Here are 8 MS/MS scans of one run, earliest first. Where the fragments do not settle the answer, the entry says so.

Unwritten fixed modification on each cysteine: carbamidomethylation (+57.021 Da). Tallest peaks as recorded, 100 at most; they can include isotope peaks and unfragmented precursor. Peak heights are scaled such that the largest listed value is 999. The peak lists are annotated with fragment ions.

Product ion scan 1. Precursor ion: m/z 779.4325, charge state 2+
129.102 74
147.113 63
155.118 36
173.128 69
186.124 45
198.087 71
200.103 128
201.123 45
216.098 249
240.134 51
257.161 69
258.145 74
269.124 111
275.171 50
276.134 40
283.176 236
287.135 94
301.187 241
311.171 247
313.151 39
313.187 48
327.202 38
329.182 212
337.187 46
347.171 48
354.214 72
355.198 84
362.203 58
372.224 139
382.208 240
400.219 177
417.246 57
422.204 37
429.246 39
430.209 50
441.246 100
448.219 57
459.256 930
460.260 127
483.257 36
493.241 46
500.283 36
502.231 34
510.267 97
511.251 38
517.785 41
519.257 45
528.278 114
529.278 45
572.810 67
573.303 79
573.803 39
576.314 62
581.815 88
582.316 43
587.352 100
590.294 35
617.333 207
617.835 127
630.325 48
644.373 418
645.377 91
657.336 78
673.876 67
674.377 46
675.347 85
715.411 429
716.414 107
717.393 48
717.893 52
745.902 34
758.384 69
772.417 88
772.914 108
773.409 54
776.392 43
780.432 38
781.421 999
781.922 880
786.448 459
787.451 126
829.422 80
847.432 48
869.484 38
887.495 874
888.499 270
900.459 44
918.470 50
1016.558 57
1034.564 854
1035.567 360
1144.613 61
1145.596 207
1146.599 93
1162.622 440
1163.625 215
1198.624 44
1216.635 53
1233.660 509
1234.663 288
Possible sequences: not identified

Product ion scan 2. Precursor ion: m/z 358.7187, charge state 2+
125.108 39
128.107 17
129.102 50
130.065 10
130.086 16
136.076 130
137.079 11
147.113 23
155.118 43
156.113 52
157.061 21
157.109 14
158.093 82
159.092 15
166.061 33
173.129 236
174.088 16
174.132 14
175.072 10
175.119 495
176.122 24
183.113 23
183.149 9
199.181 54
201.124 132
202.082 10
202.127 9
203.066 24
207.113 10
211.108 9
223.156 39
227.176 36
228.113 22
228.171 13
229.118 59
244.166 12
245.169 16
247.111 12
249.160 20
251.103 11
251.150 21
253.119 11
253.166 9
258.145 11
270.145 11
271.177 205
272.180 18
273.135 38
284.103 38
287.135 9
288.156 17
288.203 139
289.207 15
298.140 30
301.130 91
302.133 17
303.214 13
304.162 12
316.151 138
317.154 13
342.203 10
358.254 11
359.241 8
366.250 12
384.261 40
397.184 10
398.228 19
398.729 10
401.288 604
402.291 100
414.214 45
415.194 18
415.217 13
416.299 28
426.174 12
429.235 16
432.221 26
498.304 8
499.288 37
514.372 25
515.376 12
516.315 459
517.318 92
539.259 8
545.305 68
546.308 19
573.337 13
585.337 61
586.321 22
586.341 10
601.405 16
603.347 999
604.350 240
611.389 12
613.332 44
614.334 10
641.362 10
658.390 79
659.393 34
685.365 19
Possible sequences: no confident match

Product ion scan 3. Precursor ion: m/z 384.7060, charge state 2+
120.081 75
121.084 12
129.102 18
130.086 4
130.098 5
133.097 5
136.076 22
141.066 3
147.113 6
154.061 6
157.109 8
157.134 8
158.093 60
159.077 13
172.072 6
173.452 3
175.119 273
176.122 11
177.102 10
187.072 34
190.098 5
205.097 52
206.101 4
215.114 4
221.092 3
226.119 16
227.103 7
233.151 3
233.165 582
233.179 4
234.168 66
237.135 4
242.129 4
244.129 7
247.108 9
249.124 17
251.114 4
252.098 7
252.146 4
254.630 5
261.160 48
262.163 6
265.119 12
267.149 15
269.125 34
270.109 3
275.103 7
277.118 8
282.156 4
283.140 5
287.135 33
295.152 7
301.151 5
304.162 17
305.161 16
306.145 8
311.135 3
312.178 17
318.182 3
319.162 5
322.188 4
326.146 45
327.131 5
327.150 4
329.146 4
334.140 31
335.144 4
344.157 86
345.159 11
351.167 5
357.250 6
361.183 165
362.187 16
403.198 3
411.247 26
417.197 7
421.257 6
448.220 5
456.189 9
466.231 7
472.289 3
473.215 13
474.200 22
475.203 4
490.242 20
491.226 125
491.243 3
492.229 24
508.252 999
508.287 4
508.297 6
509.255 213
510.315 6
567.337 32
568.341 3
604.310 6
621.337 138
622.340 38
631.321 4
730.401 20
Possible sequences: not identified

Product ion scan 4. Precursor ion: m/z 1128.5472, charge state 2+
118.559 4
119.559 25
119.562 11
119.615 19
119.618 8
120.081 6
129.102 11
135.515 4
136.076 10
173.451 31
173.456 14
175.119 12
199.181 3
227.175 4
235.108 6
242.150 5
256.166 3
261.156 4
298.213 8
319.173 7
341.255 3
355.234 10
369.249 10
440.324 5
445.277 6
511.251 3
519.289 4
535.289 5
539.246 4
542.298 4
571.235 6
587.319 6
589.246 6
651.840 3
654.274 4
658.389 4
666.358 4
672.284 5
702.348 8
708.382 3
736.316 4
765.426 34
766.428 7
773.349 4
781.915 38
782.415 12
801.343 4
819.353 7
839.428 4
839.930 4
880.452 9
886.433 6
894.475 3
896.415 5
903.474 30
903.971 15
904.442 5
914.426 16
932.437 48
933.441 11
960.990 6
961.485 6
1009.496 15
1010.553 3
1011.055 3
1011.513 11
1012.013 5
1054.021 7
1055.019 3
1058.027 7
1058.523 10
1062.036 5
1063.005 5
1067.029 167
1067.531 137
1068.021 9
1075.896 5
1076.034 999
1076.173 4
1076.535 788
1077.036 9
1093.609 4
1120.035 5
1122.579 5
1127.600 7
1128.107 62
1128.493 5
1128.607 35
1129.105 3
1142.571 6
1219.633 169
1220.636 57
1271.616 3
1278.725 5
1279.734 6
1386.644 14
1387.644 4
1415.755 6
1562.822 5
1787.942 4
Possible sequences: unidentified

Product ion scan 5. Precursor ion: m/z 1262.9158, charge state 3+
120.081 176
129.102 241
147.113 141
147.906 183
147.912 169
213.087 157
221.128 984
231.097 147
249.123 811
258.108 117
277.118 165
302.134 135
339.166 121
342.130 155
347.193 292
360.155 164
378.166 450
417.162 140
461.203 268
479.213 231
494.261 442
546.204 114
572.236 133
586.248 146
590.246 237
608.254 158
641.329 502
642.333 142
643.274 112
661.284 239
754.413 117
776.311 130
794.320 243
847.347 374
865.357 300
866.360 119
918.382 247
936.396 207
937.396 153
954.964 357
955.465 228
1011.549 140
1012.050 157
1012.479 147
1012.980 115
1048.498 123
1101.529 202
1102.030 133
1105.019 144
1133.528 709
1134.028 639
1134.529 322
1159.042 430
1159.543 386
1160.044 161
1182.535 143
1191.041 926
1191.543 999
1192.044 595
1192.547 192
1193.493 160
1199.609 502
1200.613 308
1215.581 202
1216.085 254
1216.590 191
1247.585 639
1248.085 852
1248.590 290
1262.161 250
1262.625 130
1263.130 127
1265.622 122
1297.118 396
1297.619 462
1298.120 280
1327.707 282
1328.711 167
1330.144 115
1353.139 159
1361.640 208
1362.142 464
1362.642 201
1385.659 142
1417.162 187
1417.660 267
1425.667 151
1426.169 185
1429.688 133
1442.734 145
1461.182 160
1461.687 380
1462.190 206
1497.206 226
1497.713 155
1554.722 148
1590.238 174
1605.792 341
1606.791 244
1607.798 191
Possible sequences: none found

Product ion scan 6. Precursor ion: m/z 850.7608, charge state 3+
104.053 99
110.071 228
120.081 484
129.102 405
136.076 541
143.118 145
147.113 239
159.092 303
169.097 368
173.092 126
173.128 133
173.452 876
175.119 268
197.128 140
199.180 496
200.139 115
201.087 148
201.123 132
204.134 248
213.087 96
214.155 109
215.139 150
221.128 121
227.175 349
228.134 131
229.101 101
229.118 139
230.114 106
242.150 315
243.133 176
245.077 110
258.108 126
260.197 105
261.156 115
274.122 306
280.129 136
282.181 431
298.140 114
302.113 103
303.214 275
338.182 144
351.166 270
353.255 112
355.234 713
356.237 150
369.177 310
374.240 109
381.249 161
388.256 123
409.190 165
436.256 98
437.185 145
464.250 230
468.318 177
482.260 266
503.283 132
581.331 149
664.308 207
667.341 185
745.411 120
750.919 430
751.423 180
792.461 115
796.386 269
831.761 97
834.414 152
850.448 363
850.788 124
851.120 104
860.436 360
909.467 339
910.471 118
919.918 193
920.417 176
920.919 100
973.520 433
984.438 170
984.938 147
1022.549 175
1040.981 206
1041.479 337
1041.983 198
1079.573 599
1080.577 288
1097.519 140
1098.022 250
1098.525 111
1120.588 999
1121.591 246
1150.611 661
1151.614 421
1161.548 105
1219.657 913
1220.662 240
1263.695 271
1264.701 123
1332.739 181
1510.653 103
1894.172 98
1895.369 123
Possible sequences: no reliable match
Part of the spectrum fits: EAPAIVFIDEIDAIGK (2+, m/z 850.96): y1 147.11, b2 201.09, y2 204.13, b3 298.14, b4 369.18, y4 388.26, b5 482.26, y5 503.28, b6 581.33, y7 745.41, y8 860.44, y9 973.52, y10 1120.59, y11 1219.66, y12 1332.74

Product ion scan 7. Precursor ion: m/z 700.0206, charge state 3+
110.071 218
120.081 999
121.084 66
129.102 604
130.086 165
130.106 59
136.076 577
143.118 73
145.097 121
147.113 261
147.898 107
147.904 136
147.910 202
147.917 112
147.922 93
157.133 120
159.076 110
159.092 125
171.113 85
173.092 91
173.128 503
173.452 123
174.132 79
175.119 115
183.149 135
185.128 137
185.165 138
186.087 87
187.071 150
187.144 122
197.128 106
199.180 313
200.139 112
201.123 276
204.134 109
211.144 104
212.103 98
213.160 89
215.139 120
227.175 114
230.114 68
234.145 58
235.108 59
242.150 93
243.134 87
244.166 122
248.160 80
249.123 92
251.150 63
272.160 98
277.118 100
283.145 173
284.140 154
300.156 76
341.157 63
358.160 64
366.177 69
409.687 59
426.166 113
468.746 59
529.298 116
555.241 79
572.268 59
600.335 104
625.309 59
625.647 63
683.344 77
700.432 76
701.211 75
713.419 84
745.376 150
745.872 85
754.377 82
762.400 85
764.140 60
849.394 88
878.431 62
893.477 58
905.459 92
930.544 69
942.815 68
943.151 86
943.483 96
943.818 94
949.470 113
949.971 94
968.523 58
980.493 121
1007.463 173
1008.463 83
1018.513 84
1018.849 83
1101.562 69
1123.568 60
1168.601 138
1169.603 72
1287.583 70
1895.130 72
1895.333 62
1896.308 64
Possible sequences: not identified

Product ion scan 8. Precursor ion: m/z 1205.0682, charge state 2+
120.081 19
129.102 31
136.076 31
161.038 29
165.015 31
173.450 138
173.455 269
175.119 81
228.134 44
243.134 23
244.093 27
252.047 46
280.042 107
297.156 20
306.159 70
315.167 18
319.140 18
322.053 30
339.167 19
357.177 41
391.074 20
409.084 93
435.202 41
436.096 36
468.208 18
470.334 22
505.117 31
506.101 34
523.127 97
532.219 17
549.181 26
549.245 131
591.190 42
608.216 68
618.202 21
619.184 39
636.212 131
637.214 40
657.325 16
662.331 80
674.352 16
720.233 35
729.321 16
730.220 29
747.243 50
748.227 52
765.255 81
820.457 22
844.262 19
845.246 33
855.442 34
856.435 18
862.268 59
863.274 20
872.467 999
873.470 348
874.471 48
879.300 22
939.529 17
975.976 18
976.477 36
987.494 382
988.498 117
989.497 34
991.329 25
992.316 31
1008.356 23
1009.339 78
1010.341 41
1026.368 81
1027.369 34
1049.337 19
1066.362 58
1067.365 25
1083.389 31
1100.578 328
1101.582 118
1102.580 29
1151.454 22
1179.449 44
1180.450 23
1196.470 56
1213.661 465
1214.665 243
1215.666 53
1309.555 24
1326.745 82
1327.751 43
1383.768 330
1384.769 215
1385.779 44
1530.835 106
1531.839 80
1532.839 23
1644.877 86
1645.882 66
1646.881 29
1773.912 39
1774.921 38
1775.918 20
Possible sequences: unassigned

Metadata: Species in the dataset: Sulfurospirillum multivorans and Sulfurospirillum cavolei NBRC 109482. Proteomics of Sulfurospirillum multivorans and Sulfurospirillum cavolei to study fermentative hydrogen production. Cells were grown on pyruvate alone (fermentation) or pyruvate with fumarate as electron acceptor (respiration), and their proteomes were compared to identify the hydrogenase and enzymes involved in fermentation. Cells lysed by bead mill; crude extract run briefly into SDS gel, band excised, reduced, alkylated, trypsin digested, ZipTip desalted; nano-LC C18 90 min gradient, Orbitrap Fusion DDA with HCD. Conditions of this sample: material: cells; extract: crude extract, short SDS gel cleanup. Cleavage enzyme: trypsin. Instrument: Orbitrap Fusion, HCD.